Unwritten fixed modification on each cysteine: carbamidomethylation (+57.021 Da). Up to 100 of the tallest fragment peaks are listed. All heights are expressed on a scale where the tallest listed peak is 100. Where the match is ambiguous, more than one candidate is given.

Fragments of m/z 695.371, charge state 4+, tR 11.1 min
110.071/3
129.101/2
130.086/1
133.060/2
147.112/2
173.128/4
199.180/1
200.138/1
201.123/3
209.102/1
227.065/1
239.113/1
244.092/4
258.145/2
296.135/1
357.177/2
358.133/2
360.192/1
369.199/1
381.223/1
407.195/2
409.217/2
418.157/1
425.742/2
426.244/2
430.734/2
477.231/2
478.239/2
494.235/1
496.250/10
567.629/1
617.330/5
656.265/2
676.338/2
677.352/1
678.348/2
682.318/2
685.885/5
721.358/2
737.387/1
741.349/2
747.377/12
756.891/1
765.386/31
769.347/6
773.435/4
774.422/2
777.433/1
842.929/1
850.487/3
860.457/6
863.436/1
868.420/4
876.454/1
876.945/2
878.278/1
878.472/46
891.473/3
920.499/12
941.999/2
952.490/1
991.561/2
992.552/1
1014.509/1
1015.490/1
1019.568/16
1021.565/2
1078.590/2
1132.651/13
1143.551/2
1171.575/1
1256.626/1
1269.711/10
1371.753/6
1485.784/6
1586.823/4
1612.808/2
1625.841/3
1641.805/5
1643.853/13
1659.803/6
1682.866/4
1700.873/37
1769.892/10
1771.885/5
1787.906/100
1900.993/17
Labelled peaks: 147.112 y1; 407.195 y3; 617.330 y5; 773.435 y6; 920.499 y7; 1019.568 y8; 1132.651 y9; 1269.711 y10; 685.885 y11 2+; 1485.784 y12; 1586.823 y13; 1643.853 y14; 1700.873 y15; 567.629 y15 3+; 1787.906 y16; 1900.993 y17; 201.123 b2; 409.217 b4; 496.250 b5; 765.386 b8; 878.472 b9; 991.561 b10; 1078.590 b11; 129.101 y1-H2O; 130.086 y1-NH3; 258.145 y2-H2O; 1625.841 y14-H2O; 1682.866 y15-H2O; 1769.892 y16-H2O; 941.999 y17-H2O 2+; 478.239 b5-H2O; 676.338 b7-H2O; 747.377 b8-H2O; 860.457 b9-H2O; 430.734 b9-H2O 2+; 173.128 a2; 381.223 a4; 737.387 a8; 209.102 int. AH; 239.113 int. TH; 296.135 int. AHS; 357.177 int. SPTA; 110.071 imm H
Peptide call: TVAHSPTALISGGTDTHLVFRPLMEK [0.99]
Mods: none; Bond coverage: 19 of 25; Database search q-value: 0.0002

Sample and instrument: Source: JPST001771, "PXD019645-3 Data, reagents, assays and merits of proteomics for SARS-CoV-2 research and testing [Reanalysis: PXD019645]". Cell lysates digested, peptides fractionated into many fractions (possibly stable isotope labelled), analysed by LC-MS/MS on an Orbitrap Fusion Lumos; reanalysed with MaxQuant. Sample details: material: cells. For digestion, trypsin was used. The mass spectrometer was Orbitrap Fusion Lumos.